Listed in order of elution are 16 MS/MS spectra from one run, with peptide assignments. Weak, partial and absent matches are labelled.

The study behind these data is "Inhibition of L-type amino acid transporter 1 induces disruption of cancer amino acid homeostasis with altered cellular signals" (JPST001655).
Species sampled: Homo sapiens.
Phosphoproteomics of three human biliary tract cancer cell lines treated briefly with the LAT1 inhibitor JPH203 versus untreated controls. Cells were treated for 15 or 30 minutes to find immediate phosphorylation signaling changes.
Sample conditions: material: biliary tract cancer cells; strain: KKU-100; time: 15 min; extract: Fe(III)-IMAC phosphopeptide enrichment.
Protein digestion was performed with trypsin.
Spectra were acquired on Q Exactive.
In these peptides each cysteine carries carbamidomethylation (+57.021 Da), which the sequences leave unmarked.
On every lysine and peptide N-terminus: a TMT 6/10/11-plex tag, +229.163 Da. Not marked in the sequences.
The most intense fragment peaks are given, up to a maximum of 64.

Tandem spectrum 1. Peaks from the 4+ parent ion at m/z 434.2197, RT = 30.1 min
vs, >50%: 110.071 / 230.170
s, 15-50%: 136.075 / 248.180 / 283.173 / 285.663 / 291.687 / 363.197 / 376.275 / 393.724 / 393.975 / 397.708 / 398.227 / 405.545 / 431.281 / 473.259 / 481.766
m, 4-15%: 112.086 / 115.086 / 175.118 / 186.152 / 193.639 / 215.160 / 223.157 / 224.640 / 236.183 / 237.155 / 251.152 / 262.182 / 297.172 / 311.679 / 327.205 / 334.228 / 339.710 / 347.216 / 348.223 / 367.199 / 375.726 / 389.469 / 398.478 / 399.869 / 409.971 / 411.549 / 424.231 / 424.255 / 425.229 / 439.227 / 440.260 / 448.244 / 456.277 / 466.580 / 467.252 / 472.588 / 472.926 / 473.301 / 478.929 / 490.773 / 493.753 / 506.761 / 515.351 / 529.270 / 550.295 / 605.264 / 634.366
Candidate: SRHDS(+79.97)M(+15.99)YRK 0.90
Fragment assignments: immonium H at 110.071 | immonium R-NH3 at 112.086 | immonium Y at 136.075 | whole tag at 230.170 | b(2)++ at 237.155 | b(3)-NH3++ at 297.172 | y(3)-NH3++ at 339.710 | y(3)++ at 348.223 | b(4)++ at 363.197 | y(1)+ at 376.275 | b(5)-H3PO4++ at 397.708 | b(2)-NH3+ at 456.277 | b(2)+ at 473.301 | y(2)-NH3+ at 515.351

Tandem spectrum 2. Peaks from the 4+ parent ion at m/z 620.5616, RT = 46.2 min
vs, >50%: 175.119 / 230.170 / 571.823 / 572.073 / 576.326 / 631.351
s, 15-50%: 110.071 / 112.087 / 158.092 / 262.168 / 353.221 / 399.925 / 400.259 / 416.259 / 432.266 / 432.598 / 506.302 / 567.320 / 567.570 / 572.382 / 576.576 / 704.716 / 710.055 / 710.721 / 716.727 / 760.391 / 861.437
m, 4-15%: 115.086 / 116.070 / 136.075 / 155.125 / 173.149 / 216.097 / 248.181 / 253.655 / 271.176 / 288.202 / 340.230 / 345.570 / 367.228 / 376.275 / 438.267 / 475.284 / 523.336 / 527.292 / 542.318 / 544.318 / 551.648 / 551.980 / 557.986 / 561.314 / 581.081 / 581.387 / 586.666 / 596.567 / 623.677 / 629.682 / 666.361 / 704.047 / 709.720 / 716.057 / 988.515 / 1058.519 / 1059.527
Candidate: HRIS(+79.97)KYS(+79.97)QTESQQIR 0.80; or HRIS(+79.97)KY(+79.97)SQTESQQIR 0.10
Same sequence; the site is what is uncertain.
Fragment assignments for the first candidate: immonium H at 110.071 | immonium R-NH3 at 112.087 | immonium Y at 136.075 | y(1)-NH3+ at 158.092 | y(1)+ at 175.119 | whole tag at 230.170 | b(2)-NH3++ at 253.655 | b(2)++ at 262.168 | y(2)-NH3+ at 271.176 | y(2)+ at 288.202 | b(4)-H3PO4++ at 353.221 | b(1)+ at 367.228 | y(3)+ at 416.259 | b(2)-NH3+ at 506.302 | y(4)-NH3+ at 527.292 | y(4)+ at 544.318 | y(5)+ at 631.351 | y(6)+ at 760.391 | y(7)+ at 861.437 | y(9)-H3PO4+ at 1058.519 | y(9)-H3PO4+ 13C at 1059.527

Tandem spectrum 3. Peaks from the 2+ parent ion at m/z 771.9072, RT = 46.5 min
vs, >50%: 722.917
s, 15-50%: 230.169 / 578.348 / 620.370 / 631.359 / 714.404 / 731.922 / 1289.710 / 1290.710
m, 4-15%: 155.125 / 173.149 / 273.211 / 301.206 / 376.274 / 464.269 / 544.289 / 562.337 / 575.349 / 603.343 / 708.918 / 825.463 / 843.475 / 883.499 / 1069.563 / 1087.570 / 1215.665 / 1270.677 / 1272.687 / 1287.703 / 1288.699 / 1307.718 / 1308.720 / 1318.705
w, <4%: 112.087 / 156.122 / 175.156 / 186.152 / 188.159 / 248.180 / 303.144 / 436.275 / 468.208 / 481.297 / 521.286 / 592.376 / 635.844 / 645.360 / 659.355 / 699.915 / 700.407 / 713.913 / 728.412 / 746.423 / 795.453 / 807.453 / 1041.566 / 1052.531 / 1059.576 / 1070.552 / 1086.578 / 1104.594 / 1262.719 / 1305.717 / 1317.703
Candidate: AYRPPS(+79.97)GEK 0.99
Fragment assignments: immonium R-NH3 at 112.087 | whole tag at 230.169 | a(1)+ at 273.211 | b(1)+ at 301.206 | y(1)+ at 376.274 | a(2)+ at 436.275 | b(2)+ at 464.269 | y(3)+ at 562.337 | a(3)+ at 592.376 | b(3)-NH3+ at 603.343 | b(3)+ at 620.370 | y(4)-H3PO4+ at 631.359 | precursor-H3PO4++ at 722.917 | y(5)-H3PO4+ at 728.412 | y(6)-H3PO4+ at 825.463 | b(6)-H3PO4+ at 883.499 | b(8)-H3PO4+ at 1069.563

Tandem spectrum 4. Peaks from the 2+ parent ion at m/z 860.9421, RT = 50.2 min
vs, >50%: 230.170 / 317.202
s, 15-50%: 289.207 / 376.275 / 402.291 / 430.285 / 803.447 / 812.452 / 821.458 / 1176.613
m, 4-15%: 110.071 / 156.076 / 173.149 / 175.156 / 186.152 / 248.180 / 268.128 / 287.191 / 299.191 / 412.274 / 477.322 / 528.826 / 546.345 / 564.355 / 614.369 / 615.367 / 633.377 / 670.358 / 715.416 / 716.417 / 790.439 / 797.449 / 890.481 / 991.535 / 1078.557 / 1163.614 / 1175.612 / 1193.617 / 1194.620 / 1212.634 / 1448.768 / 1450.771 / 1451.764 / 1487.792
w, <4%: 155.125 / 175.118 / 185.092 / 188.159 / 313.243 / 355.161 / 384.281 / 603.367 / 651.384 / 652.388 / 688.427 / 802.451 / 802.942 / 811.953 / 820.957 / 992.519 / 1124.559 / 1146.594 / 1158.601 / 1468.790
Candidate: SLPSTSS(+79.97)TSSTK 0.55; or SLPSTSST(+79.97)SSTK 0.35; or SLPSTSSTS(+79.97)STK 0.10
Same sequence; the site is what is uncertain.
Fragment assignments for the first candidate: int PS at 185.092 | whole tag at 230.170 | a(1)+ at 289.207 | b(1)+ at 317.202 | y(1)+ at 376.275 | a(2)+ at 402.291 | b(2)-H2O+ at 412.274 | b(2)+ at 430.285 | y(2)+ at 477.322 | y(3)-H2O+ at 546.345 | y(3)+ at 564.355 | b(4)+ at 614.369 | y(4)-H2O+ at 633.377 | y(4)+ at 651.384 | b(5)+ at 715.416 | b(6)+ at 802.451 | precursor-H3PO4++ at 811.953 | y(6)-H3PO4+ at 821.458 | y(10)-H3PO4+ at 1193.617

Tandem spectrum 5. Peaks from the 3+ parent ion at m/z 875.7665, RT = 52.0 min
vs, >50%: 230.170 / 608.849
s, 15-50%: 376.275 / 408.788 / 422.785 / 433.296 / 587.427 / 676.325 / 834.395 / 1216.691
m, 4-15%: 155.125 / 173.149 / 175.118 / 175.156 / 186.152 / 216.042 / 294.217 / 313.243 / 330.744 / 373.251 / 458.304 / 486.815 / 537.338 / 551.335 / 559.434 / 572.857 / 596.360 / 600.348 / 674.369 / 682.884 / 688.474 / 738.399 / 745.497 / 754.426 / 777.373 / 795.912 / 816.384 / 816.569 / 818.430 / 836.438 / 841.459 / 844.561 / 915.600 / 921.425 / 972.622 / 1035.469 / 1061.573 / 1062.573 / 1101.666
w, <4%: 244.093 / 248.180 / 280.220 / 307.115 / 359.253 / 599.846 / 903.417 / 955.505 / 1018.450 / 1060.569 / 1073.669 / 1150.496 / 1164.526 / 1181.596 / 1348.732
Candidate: KTGVAGEDMQDNSGTY(+79.97)GK 0.99
Fragment assignments: immonium Y(ph) at 216.042 | whole tag at 230.170 | int QD at 244.093 | b(1)++ at 294.217 | b(3)++ at 373.251 | y(1)+ at 376.275 | b(4)++ at 422.785 | y(2)+ at 433.296 | b(5)++ at 458.304 | b(6)++ at 486.815 | b(7)++ at 551.335 | a(1)+ at 559.434 | b(1)+ at 587.427 | b(8)-H2O++ at 599.846 | b(8)-H2O++ 13C at 600.348 | b(8)++ at 608.849 | b(9)++ at 674.369 | y(3)+ at 676.325 | b(2)+ at 688.474 | b(10)++ at 738.399 | b(3)+ at 745.497 | y(4)+ at 777.373 | b(11)++ at 795.912 | y(5)-H2O+ at 816.384 | a(4)+ at 816.569 | y(5)+ at 834.395 | b(4)+ at 844.561 | y(6)-H2O+ at 903.417 | b(5)+ at 915.600 | y(6)+ at 921.425 | b(6)+ at 972.622 | y(7)-NH3+ at 1018.450 | y(7)+ at 1035.469 | a(7)+ at 1073.669 | b(7)+ at 1101.666 | y(8)+ at 1150.496 | b(8)+ at 1216.691

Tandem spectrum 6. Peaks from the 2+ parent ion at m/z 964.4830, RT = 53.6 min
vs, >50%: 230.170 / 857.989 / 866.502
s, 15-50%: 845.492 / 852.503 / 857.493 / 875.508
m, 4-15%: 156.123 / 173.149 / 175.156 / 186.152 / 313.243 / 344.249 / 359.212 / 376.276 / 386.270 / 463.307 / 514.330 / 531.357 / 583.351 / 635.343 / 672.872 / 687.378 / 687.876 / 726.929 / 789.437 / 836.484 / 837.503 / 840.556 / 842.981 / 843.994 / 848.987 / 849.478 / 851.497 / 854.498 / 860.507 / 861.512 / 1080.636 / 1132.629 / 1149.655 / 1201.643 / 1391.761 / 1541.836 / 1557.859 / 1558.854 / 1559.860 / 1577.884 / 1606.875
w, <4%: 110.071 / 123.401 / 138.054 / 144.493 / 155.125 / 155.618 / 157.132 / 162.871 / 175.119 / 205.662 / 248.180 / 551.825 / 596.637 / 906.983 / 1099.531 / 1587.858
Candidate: RQS(+79.97)S(+79.97)SRFNLSK 0.80; or RQS(+79.97)SS(+79.97)RFNLSK 0.10
Same sequence; the site is what is uncertain.
Fragment assignments for the first candidate: whole tag at 230.170 | y(1)+ at 376.276 | b(1)+ at 386.270 | y(2)+ at 463.307 | b(2)+ at 514.330 | b(3)-H3PO4+ at 583.351 | y(5)+ at 837.503 | y(7)+ at 1080.636 | y(8)-H3PO4+ at 1149.655

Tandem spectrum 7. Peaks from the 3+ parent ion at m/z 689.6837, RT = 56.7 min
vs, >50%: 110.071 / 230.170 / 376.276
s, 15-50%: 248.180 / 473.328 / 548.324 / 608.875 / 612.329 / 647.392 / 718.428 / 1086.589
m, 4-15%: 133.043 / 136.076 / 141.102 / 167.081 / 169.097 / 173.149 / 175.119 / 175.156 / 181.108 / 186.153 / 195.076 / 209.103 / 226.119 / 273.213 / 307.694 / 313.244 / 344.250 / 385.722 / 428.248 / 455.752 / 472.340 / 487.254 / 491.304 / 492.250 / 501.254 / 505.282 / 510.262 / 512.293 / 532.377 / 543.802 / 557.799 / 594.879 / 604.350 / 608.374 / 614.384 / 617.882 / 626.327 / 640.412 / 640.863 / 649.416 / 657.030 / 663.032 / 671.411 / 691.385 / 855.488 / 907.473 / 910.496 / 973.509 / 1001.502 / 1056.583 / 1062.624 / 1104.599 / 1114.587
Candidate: RLDSS(+79.97)ACLHAVGDK 0.50; or RLDS(+79.97)SACLHAVGDK 0.45
Same sequence; the site is what is uncertain.
Fragment assignments for the first candidate: immonium H at 110.071 | immonium C(cam) at 133.043 | int HA-CO at 181.108 | int HA at 209.103 | whole tag at 230.170 | b(3)++ at 307.694 | y(1)+ at 376.276 | b(5)-H3PO4++ at 385.722 | y(6)++ at 428.248 | y(2)+ at 491.304 | b(7)-H3PO4++ at 501.254 | y(3)+ at 548.324 | b(8)-H3PO4++ at 557.799 | b(3)+ at 614.384 | b(9)-H3PO4++ at 626.327 | y(4)+ at 647.392 | precursor-H3PO4+++ at 657.030 | y(5)+ at 718.428 | y(6)+ at 855.488 | b(7)-H3PO4+ at 1001.502 | b(8)-H3PO4+ at 1114.587

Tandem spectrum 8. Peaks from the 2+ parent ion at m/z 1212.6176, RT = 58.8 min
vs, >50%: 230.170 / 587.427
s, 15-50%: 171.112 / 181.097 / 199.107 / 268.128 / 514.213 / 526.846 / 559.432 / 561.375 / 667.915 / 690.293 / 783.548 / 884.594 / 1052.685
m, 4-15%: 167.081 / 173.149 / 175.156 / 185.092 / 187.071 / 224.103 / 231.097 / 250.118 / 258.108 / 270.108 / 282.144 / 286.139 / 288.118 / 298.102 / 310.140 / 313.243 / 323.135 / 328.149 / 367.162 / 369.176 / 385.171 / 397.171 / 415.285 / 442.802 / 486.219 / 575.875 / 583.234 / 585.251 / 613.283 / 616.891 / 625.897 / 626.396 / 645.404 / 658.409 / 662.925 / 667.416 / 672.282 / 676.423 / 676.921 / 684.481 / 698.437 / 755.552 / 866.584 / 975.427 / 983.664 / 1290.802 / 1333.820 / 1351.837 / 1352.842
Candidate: KPVTVS(+79.97)PTTPTSPTEGEAS 0.90
Fragment assignments: whole tag at 230.170 | int GEA at 258.108 | int PTS-H2O at 268.128 | int PTS at 286.139 | y(3)-H2O+ at 288.118 | int PTE-H2O at 310.140 | int PTE at 328.149 | int PTEG at 385.171 | int PTEGE at 514.213 | a(1)+ at 559.432 | int PTEGEA at 585.251 | b(1)+ at 587.427 | int PTSPTE at 613.283 | y(7)-H2O+ at 672.282 | b(9)-H3PO4++ at 676.423 | b(2)+ at 684.481 | y(7)+ at 690.293 | a(3)+ at 755.552 | b(3)+ at 783.548 | b(4)-H2O+ at 866.584 | b(4)+ at 884.594 | y(10)+ at 975.427 | b(5)+ at 983.664 | b(6)-H3PO4+ at 1052.685 | b(9)-H3PO4+ at 1351.837 | b(9)-H3PO4+ 13C at 1352.842

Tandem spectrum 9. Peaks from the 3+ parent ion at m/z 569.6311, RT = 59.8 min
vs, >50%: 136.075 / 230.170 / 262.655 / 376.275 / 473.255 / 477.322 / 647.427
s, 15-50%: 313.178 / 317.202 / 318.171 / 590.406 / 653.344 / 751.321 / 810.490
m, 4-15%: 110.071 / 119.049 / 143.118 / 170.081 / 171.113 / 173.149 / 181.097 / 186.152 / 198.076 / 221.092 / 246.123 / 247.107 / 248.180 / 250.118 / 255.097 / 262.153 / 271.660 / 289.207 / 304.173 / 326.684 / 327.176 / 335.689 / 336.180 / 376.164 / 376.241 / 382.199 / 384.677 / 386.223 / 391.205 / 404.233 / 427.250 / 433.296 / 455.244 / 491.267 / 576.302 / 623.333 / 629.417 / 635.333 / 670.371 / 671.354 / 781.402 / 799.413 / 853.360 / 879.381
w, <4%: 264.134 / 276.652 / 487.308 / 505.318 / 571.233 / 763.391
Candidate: SSS(+79.97)PTQYGLTK 0.95
Fragment assignments: immonium Y at 136.075 | int GL-CO at 143.118 | int GL at 171.113 | int YG at 221.092 | whole tag at 230.170 | a(1)+ at 289.207 | b(1)+ at 317.202 | a(2)+ at 376.241 | y(1)+ at 376.275 | b(2)-H2O+ at 386.223 | b(2)+ at 404.233 | b(3)-H3PO4+ at 473.255 | y(2)+ at 477.322 | b(3)+ at 571.233 | y(3)+ at 590.406 | y(4)-H2O+ at 629.417 | y(4)+ at 647.427 | b(5)-H3PO4+ at 671.354 | b(5)-H2O+ at 751.321 | b(6)-H3PO4+ at 799.413 | y(5)+ at 810.490 | b(6)-H2O+ at 879.381

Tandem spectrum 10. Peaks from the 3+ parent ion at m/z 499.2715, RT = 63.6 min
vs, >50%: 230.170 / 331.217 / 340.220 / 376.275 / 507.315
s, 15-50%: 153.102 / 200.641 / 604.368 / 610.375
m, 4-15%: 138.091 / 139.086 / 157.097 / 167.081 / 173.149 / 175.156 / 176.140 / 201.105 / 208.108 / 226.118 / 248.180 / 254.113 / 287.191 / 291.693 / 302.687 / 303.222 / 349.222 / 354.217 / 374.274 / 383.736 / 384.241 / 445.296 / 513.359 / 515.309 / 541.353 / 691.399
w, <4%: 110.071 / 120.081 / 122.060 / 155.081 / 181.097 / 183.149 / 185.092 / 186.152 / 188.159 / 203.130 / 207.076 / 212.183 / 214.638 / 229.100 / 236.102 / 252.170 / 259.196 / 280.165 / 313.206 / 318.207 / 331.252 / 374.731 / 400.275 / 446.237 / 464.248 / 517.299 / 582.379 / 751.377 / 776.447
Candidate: TPLS(+79.97)PSPMK 0.99
Fragment assignments: int PS-CO at 157.097 | int PS-H2O at 167.081 | int PS at 185.092 | int PM-CO at 201.105 | int PM at 229.100 | whole tag at 230.170 | y(3)++ at 302.687 | a(1)+ at 303.222 | b(1)+ at 331.217 | y(1)+ at 376.275 | a(2)+ at 400.275 | y(2)+ at 507.315 | a(3)+ at 513.359 | b(3)+ at 541.353 | y(3)+ at 604.368 | b(4)-H3PO4+ at 610.375 | y(4)+ at 691.399

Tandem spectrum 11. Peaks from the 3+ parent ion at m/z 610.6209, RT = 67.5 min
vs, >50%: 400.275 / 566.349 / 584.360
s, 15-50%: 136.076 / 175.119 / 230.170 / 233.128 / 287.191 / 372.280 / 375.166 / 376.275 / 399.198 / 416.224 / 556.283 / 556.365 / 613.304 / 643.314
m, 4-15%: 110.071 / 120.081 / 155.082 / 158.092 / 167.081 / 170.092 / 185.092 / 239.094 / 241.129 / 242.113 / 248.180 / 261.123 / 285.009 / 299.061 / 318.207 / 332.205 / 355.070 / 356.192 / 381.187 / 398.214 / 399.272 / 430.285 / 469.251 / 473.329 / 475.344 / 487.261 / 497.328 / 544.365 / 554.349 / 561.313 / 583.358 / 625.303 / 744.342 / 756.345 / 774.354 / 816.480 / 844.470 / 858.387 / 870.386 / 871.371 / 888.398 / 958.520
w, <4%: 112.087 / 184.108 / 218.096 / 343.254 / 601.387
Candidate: GLPSPYNMSS(+79.97)APGSR 0.95
Fragment assignments: immonium R-NH3 at 112.087 | immonium Y at 136.076 | int PG at 155.082 | y(1)-NH3+ at 158.092 | int PS-H2O at 167.081 | y(1)+ at 175.119 | int PS at 185.092 | whole tag at 230.170 | int PY-CO at 233.128 | int PGS at 242.113 | int PY at 261.123 | b(1)+ at 287.191 | a(2)+ at 372.280 | int PYN at 375.166 | y(4)-H2O+ at 398.214 | y(4)-NH3+ at 399.198 | b(2)+ at 400.275 | y(4)+ at 416.224 | y(5)-H2O+ at 469.251 | y(5)+ at 487.261 | b(3)+ at 497.328 | y(6)-H3PO4+ at 556.283 | a(4)+ at 556.365 | b(4)-H2O+ at 566.349 | b(4)+ at 584.360 | y(7)-H3PO4+ at 643.314 | y(8)-H3PO4+ at 774.354 | a(6)+ at 816.480 | b(6)+ at 844.470 | y(9)-H3PO4+ at 888.398 | b(7)+ at 958.520

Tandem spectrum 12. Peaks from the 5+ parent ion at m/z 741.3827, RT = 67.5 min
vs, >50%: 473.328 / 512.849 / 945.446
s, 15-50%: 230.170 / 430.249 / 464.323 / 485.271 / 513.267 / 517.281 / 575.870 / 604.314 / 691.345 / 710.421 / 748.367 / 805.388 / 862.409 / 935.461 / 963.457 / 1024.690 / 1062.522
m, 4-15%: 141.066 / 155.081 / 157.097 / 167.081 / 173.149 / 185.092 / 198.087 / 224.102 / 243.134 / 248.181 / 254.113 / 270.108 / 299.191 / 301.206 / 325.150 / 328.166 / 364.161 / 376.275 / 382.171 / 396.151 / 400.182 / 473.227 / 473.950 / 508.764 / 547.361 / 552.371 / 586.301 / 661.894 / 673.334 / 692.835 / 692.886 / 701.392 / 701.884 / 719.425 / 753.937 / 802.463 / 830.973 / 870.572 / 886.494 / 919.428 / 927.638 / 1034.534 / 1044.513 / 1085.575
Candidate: AESSSGGGTVPSSAGILEQGPSPGDGS(+79.97)PPKPK 0.99
Fragment assignments: int GP at 155.081 | int PS-CO at 157.097 | int PS-H2O at 167.081 | int PS at 185.092 | whole tag at 230.170 | int LE at 243.134 | int PGD at 270.108 | b(1)+ at 301.206 | y(1)+ at 376.275 | int PSSAG at 400.182 | b(2)+ at 430.249 | y(4)++ at 464.323 | y(2)+ at 473.328 | y(5)++ at 512.849 | int PSSAGI at 513.267 | b(3)+ at 517.281 | y(6)-H3PO4++ at 547.361 | int PPK at 552.371 | y(7)-H3PO4++ at 575.870 | b(4)-H2O+ at 586.301 | b(4)+ at 604.314 | y(9)-H3PO4++ at 661.894 | b(5)-H2O+ at 673.334 | b(5)+ at 691.345 | y(9)-H2O++ at 701.884 | y(10)-H3PO4++ at 710.421 | b(6)+ at 748.367 | y(11)-H3PO4++ at 753.937 | y(12)-H3PO4++ at 802.463 | b(7)+ at 805.388 | y(13)-H3PO4++ at 830.973 | b(8)+ at 862.409 | y(4)+ at 927.638 | a(9)+ at 935.461 | b(9)-H2O+ at 945.446 | b(9)+ at 963.457 | y(5)+ at 1024.690 | a(10)+ at 1034.534 | b(10)-H2O+ at 1044.513 | b(10)+ at 1062.522

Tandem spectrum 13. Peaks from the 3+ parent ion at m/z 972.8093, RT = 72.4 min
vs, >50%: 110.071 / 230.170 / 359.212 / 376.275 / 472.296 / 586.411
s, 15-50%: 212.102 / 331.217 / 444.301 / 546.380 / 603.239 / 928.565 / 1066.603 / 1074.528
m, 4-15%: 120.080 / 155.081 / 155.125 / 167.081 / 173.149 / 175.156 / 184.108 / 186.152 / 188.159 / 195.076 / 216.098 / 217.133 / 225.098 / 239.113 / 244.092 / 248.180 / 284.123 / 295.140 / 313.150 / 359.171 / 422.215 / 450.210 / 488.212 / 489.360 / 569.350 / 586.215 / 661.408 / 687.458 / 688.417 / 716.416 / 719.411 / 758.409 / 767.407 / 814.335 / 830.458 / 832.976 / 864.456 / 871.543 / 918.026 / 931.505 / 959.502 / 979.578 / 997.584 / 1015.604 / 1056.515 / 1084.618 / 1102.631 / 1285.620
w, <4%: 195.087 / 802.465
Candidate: EIPFNEDPNPNT(+79.97)HSSGPSTPLK 0.70; or EIPFNEDPNPNTHSS(+79.97)GPSTPLK 0.15; or EIPFNEDPNPNTHS(+79.97)SGPSTPLK 0.10
Same sequence; the site is what is uncertain.
Fragment assignments for the first candidate: immonium H at 110.071 | immonium F at 120.080 | int GP at 155.081 | int PN-CO at 184.108 | int PN at 212.102 | int NE-CO at 216.098 | int HS at 225.098 | whole tag at 230.170 | int NE at 244.092 | a(1)+ at 331.217 | int PFN at 359.171 | b(1)+ at 359.212 | y(1)+ at 376.275 | a(2)+ at 444.301 | b(2)+ at 472.296 | int PFNE at 488.212 | y(2)+ at 489.360 | b(3)+ at 569.350 | y(3)+ at 586.411 | int PFNED at 603.239 | y(4)+ at 687.458 | a(4)+ at 688.417 | b(4)+ at 716.416 | y(13)-H3PO4++ at 767.407 | a(5)+ at 802.465 | b(5)+ at 830.458 | y(6)+ at 871.543 | y(7)+ at 928.565 | a(6)+ at 931.505 | b(6)+ at 959.502 | y(8)-H2O+ at 997.584 | y(8)+ at 1015.604 | b(7)-H2O+ at 1056.515 | b(7)+ at 1074.528 | y(9)-H2O+ at 1084.618 | y(9)+ at 1102.631 | b(9)+ at 1285.620

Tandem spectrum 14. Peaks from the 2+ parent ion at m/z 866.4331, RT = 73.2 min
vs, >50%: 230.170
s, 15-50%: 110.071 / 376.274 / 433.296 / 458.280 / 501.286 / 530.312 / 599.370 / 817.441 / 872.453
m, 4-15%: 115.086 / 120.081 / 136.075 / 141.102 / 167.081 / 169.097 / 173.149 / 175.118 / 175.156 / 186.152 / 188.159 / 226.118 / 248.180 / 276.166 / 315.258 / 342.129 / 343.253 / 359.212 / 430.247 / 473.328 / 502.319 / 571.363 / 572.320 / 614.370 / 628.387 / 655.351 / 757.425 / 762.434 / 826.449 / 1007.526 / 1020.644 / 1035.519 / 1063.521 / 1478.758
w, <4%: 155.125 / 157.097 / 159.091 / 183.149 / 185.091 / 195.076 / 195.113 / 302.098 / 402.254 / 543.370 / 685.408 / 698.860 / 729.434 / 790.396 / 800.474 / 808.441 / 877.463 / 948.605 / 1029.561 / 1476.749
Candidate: LDLGEDYPS(+79.97)GK 0.99
Fragment assignments: immonium Y at 136.075 | whole tag at 230.170 | int GED at 302.098 | a(1)+ at 315.258 | b(1)+ at 343.253 | y(1)+ at 376.274 | y(2)+ at 433.296 | b(2)+ at 458.280 | y(3)-H3PO4+ at 502.319 | a(3)+ at 543.370 | b(3)+ at 571.363 | y(4)-H3PO4+ at 599.370 | b(4)+ at 628.387 | a(5)+ at 729.434 | b(5)+ at 757.425 | y(5)-H3PO4+ at 762.434 | precursor-H3PO4++ at 817.441 | b(6)+ at 872.453 | y(6)-H3PO4+ at 877.463 | a(7)+ at 1007.526 | b(7)+ at 1035.519 | y(8)-H3PO4+ at 1063.521

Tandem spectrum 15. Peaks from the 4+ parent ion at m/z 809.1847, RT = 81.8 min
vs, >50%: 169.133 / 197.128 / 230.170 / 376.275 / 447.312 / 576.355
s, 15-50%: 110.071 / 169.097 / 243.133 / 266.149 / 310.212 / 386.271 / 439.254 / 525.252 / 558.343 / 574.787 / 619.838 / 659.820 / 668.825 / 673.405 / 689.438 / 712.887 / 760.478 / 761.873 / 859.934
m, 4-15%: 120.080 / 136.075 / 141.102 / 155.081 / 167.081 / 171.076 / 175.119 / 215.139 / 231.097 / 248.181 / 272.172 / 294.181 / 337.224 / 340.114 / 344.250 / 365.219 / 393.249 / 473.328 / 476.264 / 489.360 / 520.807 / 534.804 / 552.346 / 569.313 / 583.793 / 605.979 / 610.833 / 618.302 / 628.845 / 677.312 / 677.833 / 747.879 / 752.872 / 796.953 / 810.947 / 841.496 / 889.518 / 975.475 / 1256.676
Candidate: RPSTSQT(+79.97)VSTPAPVPVIESTEAIEAK 0.30; or RPSTS(+79.97)QTVSTPAPVPVIESTEAIEAK 0.25; or RPS(+79.97)TSQTVSTPAPVPVIESTEAIEAK 0.15; or RPST(+79.97)SQTVSTPAPVPVIESTEAIEAK 0.10
Same sequence; the site is what is uncertain.
Fragment assignments for the first candidate: int PA-CO at 141.102 | int PA at 169.097 | int PV-CO at 169.133 | int PV at 197.128 | int IE-CO at 215.139 | whole tag at 230.170 | int TE at 231.097 | int IE at 243.133 | int PAP at 266.149 | int PVP at 294.181 | int PVI at 310.212 | int PAPV at 365.219 | y(1)+ at 376.275 | b(1)+ at 386.271 | int PVPV at 393.249 | int PVIE at 439.254 | y(2)+ at 447.312 | b(7)-H2O++ at 525.252 | b(8)-H3PO4++ at 534.804 | b(3)-H2O+ at 552.346 | y(3)-H2O+ at 558.343 | b(8)-H2O++ at 574.787 | y(3)+ at 576.355 | b(8)++ at 583.793 | b(9)-H2O++ at 618.302 | b(10)-H3PO4++ at 628.845 | b(10)-H2O++ at 668.825 | b(10)++ at 677.833 | y(4)+ at 689.438 | b(12)-H3PO4++ at 712.887 | b(12)-H2O++ at 752.872 | y(5)+ at 760.478 | b(12)++ at 761.873 | b(14)-H3PO4++ at 810.947 | b(14)++ at 859.934 | y(6)+ at 889.518 | b(10)-H3PO4+ at 1256.676

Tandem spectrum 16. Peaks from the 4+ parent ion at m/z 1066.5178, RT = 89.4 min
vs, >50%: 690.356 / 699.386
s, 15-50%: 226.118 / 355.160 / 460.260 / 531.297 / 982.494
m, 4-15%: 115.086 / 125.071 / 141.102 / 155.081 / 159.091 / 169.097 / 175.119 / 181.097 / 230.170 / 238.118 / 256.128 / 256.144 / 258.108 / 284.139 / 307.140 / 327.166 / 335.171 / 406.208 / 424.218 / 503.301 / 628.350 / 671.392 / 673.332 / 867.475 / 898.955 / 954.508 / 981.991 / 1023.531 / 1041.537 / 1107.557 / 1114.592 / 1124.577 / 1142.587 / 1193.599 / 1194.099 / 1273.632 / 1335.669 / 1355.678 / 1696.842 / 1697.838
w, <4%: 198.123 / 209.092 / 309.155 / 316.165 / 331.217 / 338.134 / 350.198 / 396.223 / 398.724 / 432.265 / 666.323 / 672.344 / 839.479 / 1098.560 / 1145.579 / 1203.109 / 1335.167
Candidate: TEAPAPASSTPQEPWPGPTAPS(+79.97)PTSRPPWAVDPAFAER 0.85
Fragment assignments: int AP-CO at 141.102 | int PG at 155.081 | immonium W at 159.091 | int AP at 169.097 | y(1)+ at 175.119 | int PQ-CO at 198.123 | int PQ at 226.118 | whole tag at 230.170 | int PAS-H2O at 238.118 | int PAS at 256.128 | int PW-CO at 256.144 | int QE at 258.108 | int PW at 284.139 | int TPQ-H2O at 309.155 | int PAF at 316.165 | int TPQ at 327.166 | b(1)+ at 331.217 | int PQE at 355.160 | int PAPAS at 424.218 | a(2)+ at 432.265 | b(2)+ at 460.260 | a(3)+ at 503.301 | b(3)+ at 531.297 | b(4)+ at 628.350 | int PPWAVD at 666.323 | a(5)+ at 671.392 | y(6)-H2O+ at 672.344 | y(6)-NH3+ at 673.332 | y(6)+ at 690.356 | b(5)+ at 699.386 | a(7)+ at 839.479 | b(7)+ at 867.475 | y(16)++ at 898.955 | b(8)+ at 954.508 | y(18)-H3PO4++ at 981.991 | y(18)-H3PO4++ 13C at 982.494 | b(9)-H2O+ at 1023.531 | b(9)+ at 1041.537 | a(10)+ at 1114.592 | b(10)-H2O+ at 1124.577 | b(10)+ at 1142.587 | y(23)-H3PO4++ at 1193.599 | y(23)-H3PO4++ 13C at 1194.099 | y(25)-H3PO4++ at 1335.167 | y(25)-H3PO4++ 13C at 1335.669 | y(12)+ at 1355.678